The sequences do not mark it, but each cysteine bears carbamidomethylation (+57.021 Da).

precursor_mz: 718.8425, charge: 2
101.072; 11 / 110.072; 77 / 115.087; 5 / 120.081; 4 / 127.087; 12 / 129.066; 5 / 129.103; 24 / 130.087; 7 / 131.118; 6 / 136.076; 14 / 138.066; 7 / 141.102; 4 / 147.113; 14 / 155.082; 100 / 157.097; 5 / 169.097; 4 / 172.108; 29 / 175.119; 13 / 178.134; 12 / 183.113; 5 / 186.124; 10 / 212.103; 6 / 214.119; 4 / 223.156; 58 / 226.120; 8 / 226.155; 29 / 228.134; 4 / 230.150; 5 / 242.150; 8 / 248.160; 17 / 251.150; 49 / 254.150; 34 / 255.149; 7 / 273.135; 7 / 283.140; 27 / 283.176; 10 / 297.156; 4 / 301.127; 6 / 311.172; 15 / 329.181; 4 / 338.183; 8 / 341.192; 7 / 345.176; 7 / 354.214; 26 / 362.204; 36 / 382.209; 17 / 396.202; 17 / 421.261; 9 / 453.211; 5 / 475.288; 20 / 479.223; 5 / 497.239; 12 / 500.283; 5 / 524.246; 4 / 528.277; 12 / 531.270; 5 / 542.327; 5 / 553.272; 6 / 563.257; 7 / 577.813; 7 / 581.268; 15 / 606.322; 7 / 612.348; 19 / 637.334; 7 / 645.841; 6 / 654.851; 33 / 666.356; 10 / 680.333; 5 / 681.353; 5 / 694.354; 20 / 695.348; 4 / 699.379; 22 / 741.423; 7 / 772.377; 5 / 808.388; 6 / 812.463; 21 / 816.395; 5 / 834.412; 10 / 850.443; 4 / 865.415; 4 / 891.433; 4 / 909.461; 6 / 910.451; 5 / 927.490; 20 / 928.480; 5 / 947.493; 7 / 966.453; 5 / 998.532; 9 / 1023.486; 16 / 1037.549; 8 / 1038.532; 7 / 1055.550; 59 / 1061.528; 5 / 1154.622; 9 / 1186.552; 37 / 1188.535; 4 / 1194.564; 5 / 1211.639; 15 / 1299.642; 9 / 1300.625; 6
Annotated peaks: y1+ +R = 175.119 | y3+ +VF = 421.261 | y7+ = 865.415 | y8+ +T = 966.453 | y9+ +G = 1023.486 | y10+ +Y = 1186.552 | y11+ +L = 1299.642 | b2+ +HL = 251.150 | b3-H2O+ = 396.202 | a2+ = 223.156 | imm(Q) = 101.072 | imm(H) = 110.072 | imm(F) = 120.081 | imm(Y) = 136.076
Best match: HLYGTSNQDVFR
Confidence in the match: very likely, 90%
Other contenders: none in contention
Modified residues: none
Chemical formula: C63H93N19O20
Bond coverage: 7 of 11
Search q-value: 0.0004
Source protein: alpha-1,3-glucan synthase (NCU08132, Q7S4J9)
Location: 462-473
Protein's organism: Neurospora crassa
Order not shown by the fragments: S6-D9, V10-F11

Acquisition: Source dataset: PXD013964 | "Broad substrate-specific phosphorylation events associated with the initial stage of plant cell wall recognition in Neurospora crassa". Derived from Neurospora crassa. Experimental condition: strain: FGSC 2489; genotype: wild type; medium: Vogel's salts, pre-grown on 2% sucrose; treatment: D-galacturonic acid + L-rhamnose; dose: 1 mM each; time: 2 minute. Proteolysis: trypsin. Recorded on Q Exactive.